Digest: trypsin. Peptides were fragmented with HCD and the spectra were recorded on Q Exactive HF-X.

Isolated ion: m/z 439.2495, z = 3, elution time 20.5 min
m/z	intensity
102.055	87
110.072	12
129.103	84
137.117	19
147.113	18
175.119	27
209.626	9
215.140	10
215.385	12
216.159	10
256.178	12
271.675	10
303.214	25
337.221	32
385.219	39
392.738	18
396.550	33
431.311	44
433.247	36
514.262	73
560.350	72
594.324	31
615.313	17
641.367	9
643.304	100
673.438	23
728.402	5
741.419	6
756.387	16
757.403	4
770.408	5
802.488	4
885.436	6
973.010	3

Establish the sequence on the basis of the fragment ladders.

Precursor at m/z 439.2495 and 3+, hence neutral mass 1314.727 Da.

y ladder as read from the C-terminus, with water plus a proton (19.018) as the base:
y1 147.113: +128.095 = K
y2 303.214: +156.101 = R
y3 431.311: +128.097 = K
y4 560.350: +129.039 = E
y5 673.438: +113.088 = L/I
y6 802.488: +129.050 = E
The gap from the last y ion to the whole peptide (MH+) is 513.25, which corresponds to a gap, left open

b ladder (N-terminus first), start = proton (1.007):
b2 256.178: +255.171 = possibly R + V (order not shown)
b3 385.219: +129.041 = E
b4 514.262: +129.043 = E
b5 643.304: +129.042 = E
b6 756.387: +113.083 = L/I
b7 885.436: +129.049 = E
Delta (MH+ - H2O - last b): 412.29 = a gap, left open

Reading, N- to C-terminus: {255.171}EEELEKRK (unresolved stretches are given as masses). Mass does not tell L from I, so L stands for either.

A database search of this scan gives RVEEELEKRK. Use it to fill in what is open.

255.171 = RV (calculated 255.170)
Total: 1314.726 Da calculated, 1314.727 Da from the precursor.

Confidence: firm
Explained peaks:
ion	m/z
y1	147.113
y2	303.214
y3	431.311
y3++	216.159
y4	560.350
y5	673.438
y5++	337.221
y6	802.488
b2	256.178
b3	385.219
b4	514.262
b5	643.304
b6	756.387
b7	885.436
y1-H2O	129.103
y4-H2O++	271.675
y6-H2O++	392.738
a5	615.313
parent-H2O+++	433.247
E immonium	102.055